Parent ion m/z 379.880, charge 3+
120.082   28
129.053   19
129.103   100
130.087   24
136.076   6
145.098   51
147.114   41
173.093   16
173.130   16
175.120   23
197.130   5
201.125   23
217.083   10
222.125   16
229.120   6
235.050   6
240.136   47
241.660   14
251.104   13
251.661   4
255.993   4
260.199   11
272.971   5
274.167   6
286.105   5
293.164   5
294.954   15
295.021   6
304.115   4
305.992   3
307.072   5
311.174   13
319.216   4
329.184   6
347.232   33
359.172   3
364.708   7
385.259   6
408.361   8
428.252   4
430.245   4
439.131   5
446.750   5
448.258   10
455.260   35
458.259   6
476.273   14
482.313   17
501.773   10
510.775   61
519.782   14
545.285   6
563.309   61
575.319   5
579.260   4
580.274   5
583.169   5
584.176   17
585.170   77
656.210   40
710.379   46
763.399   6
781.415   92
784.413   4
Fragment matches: imm F at 120.082, y1-H2O at 129.103, y1-NH3 at 130.087, y1 at 147.114, a2 at 201.125, int. SE at 217.083, b2 at 229.120, y2 at 260.199, int. SES-H2O at 286.105, int. SES at 304.115, int. EKA-H2O at 311.174, int. EKA at 329.184, y3 at 347.232, b4 at 428.252, y8-NH3++ at 446.750, y8++ at 455.260, y4-H2O at 458.259, y4 at 476.273, y9-H2O++ at 510.775, y9++ at 519.782, y5 at 563.309, b5 at 575.319, y6 at 710.379, y7-H2O at 763.399, y7 at 781.415
Candidate: VEKAFSESLK - confident
Monoisotopic mass: 1136.6077 Da
Intensity explained: 56%
Backbone bonds with an ion: 9 of 9
Species: Homo sapiens
Precursor neutral mass: 1136.618 Da
Order taken from the database: none

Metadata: This sample is of Homo sapiens origin. Protease used: trypsin. Fragmentation was carried out by HCD.